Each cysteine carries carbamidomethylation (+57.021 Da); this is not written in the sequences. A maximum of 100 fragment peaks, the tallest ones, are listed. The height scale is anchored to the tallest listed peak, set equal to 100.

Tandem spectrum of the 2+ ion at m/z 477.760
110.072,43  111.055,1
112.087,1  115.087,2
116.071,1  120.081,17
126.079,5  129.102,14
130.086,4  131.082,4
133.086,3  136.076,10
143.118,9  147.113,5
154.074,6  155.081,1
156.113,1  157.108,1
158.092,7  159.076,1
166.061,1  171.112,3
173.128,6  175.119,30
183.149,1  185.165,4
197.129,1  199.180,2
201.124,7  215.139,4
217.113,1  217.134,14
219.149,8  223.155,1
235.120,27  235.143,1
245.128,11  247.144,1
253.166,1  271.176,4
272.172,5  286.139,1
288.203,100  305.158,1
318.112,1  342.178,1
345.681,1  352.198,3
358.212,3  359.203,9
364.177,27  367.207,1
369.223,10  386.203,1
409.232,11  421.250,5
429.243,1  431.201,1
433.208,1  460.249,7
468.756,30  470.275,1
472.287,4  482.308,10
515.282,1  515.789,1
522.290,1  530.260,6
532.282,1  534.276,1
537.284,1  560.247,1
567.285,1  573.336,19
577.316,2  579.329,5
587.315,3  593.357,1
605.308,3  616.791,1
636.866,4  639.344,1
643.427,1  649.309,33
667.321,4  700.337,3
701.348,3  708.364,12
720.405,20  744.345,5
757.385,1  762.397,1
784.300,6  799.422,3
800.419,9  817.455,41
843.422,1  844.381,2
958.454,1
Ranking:
#1 HPFLGDLR	0.99
PTMs: none | Chemical formula: C44H67N13O11 | Monoisotopic mass: 953.5083 Da | Bonds covered: 6 of 7 | Source protein: Melanoma-associated antigen D4 (MAGED4, Q96JG8) | Species: Homo sapiens | Observed mass: 953.505 Da
Identified fragments: 288.203 (y2), 110.072 (Imm-H), 817.455 (y7), 649.309 (b6-H2O), 468.756 (precursor-H2O 2+), 175.119 (y1), 364.177 (b3-H2O), 235.120 (b2), 720.405 (y6), 573.336 (y5), 120.081 (Imm-F), 217.134 (PF-CO internal), 409.232 (y7 2+), 245.128 (PF internal), 143.118 (LG-CO internal), 460.249 (y4), 158.092 (y1-NH3), 530.260 (PFLGD internal), 271.176 (y2-NH3), 667.321 (b6), 171.112 (LG internal), 358.212 (PFL internal), 286.139 (LGD internal), 534.276 (b5-H2O), 112.087 (Imm-R-NH3), 433.208 (FLGD internal), 157.108 (y1-H2O), 386.203 (y3-NH3), 762.397 (b7-H2O)

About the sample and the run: The sample was prepared from Homo sapiens. enzyme=trypsin. Spectra were acquired by HCD fragmentation.